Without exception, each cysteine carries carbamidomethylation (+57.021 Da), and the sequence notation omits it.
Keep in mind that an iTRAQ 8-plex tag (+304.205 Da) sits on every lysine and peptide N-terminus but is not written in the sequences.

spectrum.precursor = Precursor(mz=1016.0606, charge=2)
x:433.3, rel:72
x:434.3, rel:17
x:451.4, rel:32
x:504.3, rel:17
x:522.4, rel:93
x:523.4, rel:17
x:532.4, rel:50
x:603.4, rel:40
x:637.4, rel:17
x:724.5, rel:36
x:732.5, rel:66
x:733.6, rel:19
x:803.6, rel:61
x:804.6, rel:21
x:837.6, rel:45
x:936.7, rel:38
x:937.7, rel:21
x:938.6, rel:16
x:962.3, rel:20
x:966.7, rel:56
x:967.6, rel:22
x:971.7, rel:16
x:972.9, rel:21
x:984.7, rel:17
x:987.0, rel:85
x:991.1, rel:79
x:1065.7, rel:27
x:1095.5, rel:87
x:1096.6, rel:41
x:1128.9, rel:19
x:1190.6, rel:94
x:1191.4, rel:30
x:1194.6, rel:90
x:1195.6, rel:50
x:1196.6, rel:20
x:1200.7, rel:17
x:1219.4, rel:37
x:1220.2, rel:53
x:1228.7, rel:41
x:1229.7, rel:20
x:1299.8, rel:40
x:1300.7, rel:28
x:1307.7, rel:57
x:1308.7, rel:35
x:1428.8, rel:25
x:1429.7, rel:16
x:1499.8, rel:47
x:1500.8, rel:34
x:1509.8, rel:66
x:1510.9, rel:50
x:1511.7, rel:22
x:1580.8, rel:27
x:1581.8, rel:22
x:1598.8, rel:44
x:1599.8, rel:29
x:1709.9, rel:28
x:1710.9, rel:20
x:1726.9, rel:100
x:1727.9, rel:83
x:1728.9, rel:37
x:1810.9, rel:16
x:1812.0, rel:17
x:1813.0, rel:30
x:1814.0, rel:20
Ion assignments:
m/z 433.3: b1
m/z 451.4: y1
m/z 504.3: a2 or y2-H2O
m/z 522.4: y2
m/z 523.4: y2 isotope
m/z 532.4: b2
m/z 603.4: b3
m/z 637.4: y3
m/z 724.5: y4
m/z 732.5: b4
m/z 733.6: b4 isotope
m/z 803.6: b5
m/z 804.6: b5 isotope
m/z 837.6: y5
m/z 936.7: y6
m/z 937.7: y6 isotope
m/z 966.7: b6
m/z 967.6: b6 isotope
m/z 1065.7: y7
m/z 1095.5: b7
m/z 1096.6: b7 isotope
m/z 1194.6: b8
m/z 1195.6: b8 isotope
m/z 1228.7: y8
m/z 1229.7: y8 isotope
m/z 1299.8: y9
m/z 1300.7: y9 isotope
m/z 1307.7: b9
m/z 1308.7: b9 isotope
m/z 1428.8: y10
m/z 1429.7: y10 isotope
m/z 1499.8: y11
m/z 1500.8: y11 isotope
m/z 1509.8: b11
m/z 1510.9: b11 isotope
m/z 1580.8: b12
m/z 1581.8: b12 isotope
m/z 1598.8: y12
m/z 1599.8: y12 isotope
Top candidate: QVAEAYEVLSDAK
Conf.: confident
Other possibilities: -
Calculated mass: 2030.1145 Da
Intensity explained: 64%
Bond coverage: 12 of 12
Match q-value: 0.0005
Residues whose order the peaks leave open: none

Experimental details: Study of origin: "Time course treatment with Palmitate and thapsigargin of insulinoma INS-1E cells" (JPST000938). The sample is from Rattus rattus. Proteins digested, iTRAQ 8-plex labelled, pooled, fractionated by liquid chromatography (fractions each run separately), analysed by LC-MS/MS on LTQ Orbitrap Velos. Experimental condition: material: INS-1E insulinoma cells; strain: INS-1E. The digest was prepared with trypsin. How were the spectra acquired? On LTQ Orbitrap Velos, using CID. Fragment tolerance: 0.5 m/z.